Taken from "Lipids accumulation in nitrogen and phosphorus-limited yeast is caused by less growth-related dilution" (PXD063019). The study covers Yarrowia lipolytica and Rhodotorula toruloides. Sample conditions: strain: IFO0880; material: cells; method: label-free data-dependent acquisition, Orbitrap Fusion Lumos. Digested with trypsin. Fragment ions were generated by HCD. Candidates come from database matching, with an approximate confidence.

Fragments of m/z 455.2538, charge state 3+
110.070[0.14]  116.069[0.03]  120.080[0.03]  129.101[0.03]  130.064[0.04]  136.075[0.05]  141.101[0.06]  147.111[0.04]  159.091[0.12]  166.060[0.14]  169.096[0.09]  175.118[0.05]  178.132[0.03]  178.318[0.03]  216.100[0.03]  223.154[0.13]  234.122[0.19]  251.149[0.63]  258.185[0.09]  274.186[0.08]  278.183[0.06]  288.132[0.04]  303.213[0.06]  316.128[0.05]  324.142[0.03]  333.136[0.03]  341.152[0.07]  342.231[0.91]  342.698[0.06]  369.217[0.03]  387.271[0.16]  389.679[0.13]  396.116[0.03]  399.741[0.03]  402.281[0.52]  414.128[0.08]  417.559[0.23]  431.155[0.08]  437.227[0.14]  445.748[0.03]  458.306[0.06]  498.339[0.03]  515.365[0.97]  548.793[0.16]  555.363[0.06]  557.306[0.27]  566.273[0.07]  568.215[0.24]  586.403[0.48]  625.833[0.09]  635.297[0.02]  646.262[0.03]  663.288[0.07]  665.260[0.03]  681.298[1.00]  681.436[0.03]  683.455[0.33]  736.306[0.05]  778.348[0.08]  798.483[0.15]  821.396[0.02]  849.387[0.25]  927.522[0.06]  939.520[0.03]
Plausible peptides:
  LHWEDPAIVRK | confident, 99%
Theoretical neutral mass: 1362.7408 Da
Bond coverage: 10 of 10
Observed mass: 1362.740 Da
Stretches of unproven order: none
Fragment ions:
y1 147.11
y2 303.21
y3 402.28
y4 515.37
y4^2 258.19
y5 586.40
y6 683.46
y6^2 342.23
y7 798.48
y7^2 399.74
y8 927.52
y9^2 557.31
y10^2 625.83
y10^3 417.56
b2 251.15
b3 437.23
b4 566.27
b5 681.30
b5^2 341.15
b6 778.35
b6^2 389.68
b7 849.39
y1-18 129.10
y4-17 498.34
y9-17^2 548.79
b5-18 663.29
a2 223.15
a7 821.40
int(PA-28) 141.10
int(PA) 169.10
int(WE-28) 288.13
int(WE) 316.13
int(HW) 324.14
int(WED) 431.16
int(HWED) 568.22
immonium H 110.07
immonium W 159.09